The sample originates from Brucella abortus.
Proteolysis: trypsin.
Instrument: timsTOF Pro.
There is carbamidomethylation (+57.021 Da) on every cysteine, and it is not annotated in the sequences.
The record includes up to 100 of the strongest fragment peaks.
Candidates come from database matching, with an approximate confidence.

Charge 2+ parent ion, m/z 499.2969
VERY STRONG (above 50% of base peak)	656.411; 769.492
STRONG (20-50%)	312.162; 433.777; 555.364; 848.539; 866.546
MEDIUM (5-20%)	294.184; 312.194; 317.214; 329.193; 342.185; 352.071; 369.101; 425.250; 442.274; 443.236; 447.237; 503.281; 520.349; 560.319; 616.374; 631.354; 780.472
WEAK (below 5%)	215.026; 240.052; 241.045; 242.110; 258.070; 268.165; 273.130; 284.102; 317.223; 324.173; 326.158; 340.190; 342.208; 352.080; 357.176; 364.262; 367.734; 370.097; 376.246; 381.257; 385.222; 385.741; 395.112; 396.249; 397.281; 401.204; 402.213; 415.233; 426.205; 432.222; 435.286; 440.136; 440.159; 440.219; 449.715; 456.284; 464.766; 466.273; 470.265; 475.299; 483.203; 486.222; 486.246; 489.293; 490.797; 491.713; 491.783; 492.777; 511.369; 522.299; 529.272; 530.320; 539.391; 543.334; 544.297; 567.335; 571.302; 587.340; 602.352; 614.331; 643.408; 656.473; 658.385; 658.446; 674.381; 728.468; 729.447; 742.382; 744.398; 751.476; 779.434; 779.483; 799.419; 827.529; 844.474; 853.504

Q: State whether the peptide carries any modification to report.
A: No modification to report.

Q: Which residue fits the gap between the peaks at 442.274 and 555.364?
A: They sit 113.090 apart, and that matches leucine or isoleucine (L/I) (residue mass 113.084).

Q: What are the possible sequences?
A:
1. MPLTLIGPR [99%]

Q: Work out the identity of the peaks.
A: 656.411 y(6), 769.492 y(7), 555.364 y(5), 433.777 y(8)²⁺, 848.539 y(8)-H2O, 866.546 y(8), 312.162 y(3)-NH3, 442.274 y(4), 342.185 b(3), 329.193 y(3), 294.184 internal-PLT-H2O, 425.250 y(4)-NH3, 312.194 internal-PLT, 443.236 b(4), 751.476 y(7)-H2O, 324.173 b(3)-H2O, 376.246 y(7)-H2O²⁺, 268.165 internal-IGP

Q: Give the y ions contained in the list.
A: y3, y4, y5, y6, y7 and y8.

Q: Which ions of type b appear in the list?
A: b3 and b4.